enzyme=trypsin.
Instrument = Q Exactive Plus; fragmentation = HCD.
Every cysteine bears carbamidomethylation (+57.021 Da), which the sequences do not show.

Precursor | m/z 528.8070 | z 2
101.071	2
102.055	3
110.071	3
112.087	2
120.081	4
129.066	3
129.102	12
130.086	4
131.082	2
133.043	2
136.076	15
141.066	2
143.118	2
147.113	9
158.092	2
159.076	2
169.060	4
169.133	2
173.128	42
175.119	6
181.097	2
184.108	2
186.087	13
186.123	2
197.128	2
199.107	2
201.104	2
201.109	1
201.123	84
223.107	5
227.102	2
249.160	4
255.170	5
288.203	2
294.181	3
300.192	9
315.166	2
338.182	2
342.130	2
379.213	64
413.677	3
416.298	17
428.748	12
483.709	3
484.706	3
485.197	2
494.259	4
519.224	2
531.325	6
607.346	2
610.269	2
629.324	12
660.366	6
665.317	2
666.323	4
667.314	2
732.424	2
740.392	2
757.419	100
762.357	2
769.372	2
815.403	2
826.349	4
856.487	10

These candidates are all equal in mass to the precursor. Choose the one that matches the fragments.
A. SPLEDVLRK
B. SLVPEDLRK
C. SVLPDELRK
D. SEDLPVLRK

Best fit: B

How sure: 0.99
Marked peaks:
immonium E: 102.055
immonium R-17: 112.087
y1-18: 129.102
y1-17: 130.086
y1: 147.113
int VP-28: 169.133
a2: 173.128
int VP: 197.128
int PE-28: 199.107
b2: 201.123
int PE: 227.102
b3: 300.192
int PED: 342.130
y6^2: 379.213
y3: 416.298
y7^2: 428.748
y4: 531.325
y5: 660.366
y6-17: 740.392
y6: 757.419
y7: 856.487